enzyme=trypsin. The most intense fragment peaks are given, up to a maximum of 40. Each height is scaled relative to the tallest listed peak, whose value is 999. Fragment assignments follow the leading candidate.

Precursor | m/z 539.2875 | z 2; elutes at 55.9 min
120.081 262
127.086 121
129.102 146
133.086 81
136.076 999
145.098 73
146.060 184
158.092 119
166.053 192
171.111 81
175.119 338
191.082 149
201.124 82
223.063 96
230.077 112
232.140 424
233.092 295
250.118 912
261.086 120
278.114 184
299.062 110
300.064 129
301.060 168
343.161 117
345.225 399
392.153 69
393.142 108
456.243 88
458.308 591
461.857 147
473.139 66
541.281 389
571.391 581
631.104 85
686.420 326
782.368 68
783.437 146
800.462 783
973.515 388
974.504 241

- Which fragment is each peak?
  175.119: y1, 232.140: y2, 345.225: y3, 458.308: y4, 571.391: y5, 686.420: y6, 800.462: y7, 278.114: b2, 392.153: b3, 158.092: y1-17, 783.437: y7-17, 261.086: b2-17, 250.118: a2, 171.111: internal IG, 230.077: internal ND, 343.161: internal NDI, 393.142: internal YND, 456.243: internal NDIL, 136.076: imm. Y

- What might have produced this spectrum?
  1) NYNDILIGR | 0.99

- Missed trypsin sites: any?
  It has none.

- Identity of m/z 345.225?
  That's y3 at m/z 345.225, in other words the last 3 residues (IGR), charge 1+.

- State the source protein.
  DNA-directed RNA polymerase subunit beta (PTSG_06968, F2UFB8, Salpingoeca rosetta), residues 139 to 147.